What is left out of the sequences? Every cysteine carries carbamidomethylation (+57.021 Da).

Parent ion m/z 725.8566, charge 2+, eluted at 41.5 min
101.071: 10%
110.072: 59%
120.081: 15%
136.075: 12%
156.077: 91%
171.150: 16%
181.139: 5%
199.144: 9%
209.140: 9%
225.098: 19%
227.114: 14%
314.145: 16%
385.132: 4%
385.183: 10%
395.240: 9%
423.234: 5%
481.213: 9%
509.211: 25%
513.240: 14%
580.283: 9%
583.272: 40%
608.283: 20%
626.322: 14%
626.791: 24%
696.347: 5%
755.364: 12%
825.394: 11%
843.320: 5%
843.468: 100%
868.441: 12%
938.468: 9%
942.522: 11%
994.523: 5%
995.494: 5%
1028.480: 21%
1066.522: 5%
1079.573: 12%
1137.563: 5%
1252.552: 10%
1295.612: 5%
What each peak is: y1 at 156.077 | y2 at 227.114 | y3 at 314.145 | y4 at 385.183 | y6 at 513.240 | y7 at 626.322 | y8 at 755.364 | y9 at 868.441 | y10 at 1028.480 | y12 at 1252.552 | y12++ at 626.791 | b2 at 199.144 | b4 at 423.234 | b5 at 583.272 | b6 at 696.347 | b7 at 825.394 | b8 at 938.468 | b9 at 995.494 | b10 at 1066.522 | b11 at 1137.563 | a2 at 171.150 | a4 at 395.240 | SH internal at 225.098 | immonium H at 110.072
Proposed sequence: VVSHCLELGAASAH 0.99
Mods: only the fixed ones; Chemical formula: C61H99N19O20S; Calculated mass: 1449.7034 Da; Precursor mass error: -3.3 ppm; Explained intensity: 63%; Bond coverage: 11 of 13; From protein: 11-beta-hydroxysteroid dehydrogenase 1 (HSD11B1, P28845); Position in protein: 74-87; Protein's organism: Homo sapiens; Precursor neutral mass: 1449.699 Da; Order taken from the database: S3-H4

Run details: The sample material stems from Homo sapiens. Experimental condition: strain: HCA2-hTert; material: primary fibroblasts; genotype: ATG7 knockout; treatment: heavy SILAC labeling (13C6 Arg, 13C6 Lys); time: 6 days of labeling; medium: SILAC MEM with 15% dialyzed FBS; setting: confluent quiescent culture. Fragmentation method: HCD.